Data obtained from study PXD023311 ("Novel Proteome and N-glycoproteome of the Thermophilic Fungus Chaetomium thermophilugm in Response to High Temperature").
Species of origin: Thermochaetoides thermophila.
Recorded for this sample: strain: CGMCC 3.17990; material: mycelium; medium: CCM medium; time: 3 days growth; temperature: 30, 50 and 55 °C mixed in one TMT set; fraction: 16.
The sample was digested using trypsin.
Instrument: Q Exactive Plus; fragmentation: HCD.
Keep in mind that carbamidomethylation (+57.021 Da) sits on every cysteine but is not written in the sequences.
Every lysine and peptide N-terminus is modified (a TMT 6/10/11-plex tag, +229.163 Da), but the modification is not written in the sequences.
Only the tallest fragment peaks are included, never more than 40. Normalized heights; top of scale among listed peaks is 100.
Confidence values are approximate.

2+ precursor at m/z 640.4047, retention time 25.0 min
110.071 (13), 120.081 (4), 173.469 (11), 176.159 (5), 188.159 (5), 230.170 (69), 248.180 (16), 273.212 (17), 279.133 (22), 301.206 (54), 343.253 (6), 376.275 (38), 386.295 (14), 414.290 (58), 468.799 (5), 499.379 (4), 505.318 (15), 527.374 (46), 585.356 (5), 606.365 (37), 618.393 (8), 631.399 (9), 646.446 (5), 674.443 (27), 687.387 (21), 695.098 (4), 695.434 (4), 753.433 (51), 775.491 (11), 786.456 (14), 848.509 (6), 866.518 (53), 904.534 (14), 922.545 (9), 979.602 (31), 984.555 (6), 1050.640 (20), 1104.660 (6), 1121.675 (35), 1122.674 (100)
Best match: AILFTEK, probability 99%
Elemental formula: C55[13C]8H104N10[15N]2O15; Calculated mass: 1278.7953 Da; Precursor error: -0.4 ppm; Explained intensity: 64%; Bonds covered: 6 of 6; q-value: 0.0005; Source protein: protein disulfide-isomerase (CTHT_0055600, G0SC20); Position in protein: 166-172; Species: Chaetomium thermophilum; Stretches of unproven order: none
Labelled peaks: 230.17: whole tag, 414.29: b2, 301.21: b1, 866.52: y5, 753.43: y4, 527.37: b3, 376.28: y1, 606.37: y3, 979.60: y6, 674.44: b4, 273.21: a1, 505.32: y2, 386.30: a2, 904.53: b6, 775.49: b5, 631.40: precursor-H2O²⁺, 848.51: y5-H2O, 646.45: a4, 499.38: a3, 120.08: imm(F)